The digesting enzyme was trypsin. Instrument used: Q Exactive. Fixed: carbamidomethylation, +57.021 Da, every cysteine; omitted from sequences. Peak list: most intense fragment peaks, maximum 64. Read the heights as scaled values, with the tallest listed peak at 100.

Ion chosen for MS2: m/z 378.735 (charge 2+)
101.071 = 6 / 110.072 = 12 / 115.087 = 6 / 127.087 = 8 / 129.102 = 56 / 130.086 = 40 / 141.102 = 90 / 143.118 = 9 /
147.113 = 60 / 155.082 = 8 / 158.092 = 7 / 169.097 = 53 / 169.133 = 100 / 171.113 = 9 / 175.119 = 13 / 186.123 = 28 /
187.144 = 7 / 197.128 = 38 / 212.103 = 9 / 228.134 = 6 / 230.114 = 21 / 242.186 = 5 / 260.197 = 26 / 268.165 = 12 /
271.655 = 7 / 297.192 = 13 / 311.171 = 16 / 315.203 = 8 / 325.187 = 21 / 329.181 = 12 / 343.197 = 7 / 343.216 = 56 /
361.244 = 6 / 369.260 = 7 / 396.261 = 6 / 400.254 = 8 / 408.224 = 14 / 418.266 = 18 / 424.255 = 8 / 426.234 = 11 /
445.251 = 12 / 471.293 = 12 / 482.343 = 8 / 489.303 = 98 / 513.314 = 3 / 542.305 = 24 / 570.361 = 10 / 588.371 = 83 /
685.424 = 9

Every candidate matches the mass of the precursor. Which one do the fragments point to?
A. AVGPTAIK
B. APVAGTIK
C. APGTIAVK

B: APVAGTIK.

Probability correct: 0.99
Annotation: y1 147.11, y2 260.20, y3 361.24, y4 418.27, y5 489.30, y6 588.37, y7 685.42, y7++ 343.22, b2 169.10, b3 268.17, y1-H2O 129.10, y1-NH3 130.09, y2-H2O 242.19, y4-H2O 400.25, y5-H2O 471.29, y6-H2O 570.36, a2 141.10, internal-VA-CO 143.12, internal-PV-CO 169.13, internal-VA 171.11, internal-PV 197.13, internal-AGT-H2O 212.10, internal-VAG 228.13, internal-AGT 230.11, internal-PVAG 325.19, internal-VAGT 329.18, internal-AGTI 343.20, internal-PVAGT 426.23